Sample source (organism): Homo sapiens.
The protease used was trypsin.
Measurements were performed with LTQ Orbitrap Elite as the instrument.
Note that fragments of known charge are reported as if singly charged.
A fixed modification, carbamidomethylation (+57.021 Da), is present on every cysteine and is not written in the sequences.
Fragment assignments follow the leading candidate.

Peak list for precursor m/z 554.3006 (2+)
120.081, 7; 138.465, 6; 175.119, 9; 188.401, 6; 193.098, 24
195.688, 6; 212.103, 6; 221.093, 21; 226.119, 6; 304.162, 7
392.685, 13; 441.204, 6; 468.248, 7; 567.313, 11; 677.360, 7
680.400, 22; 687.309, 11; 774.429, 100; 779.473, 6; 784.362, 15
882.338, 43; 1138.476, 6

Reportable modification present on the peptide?
Negative.

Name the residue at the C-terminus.
Arginine (R).

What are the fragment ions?
120.081 immonium F | 175.119 y1 | 193.098 a2 | 212.103 internal PN | 221.093 b2 | 677.360 y5 | 774.429 y6

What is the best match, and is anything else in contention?
GYLPNQLFR (98%)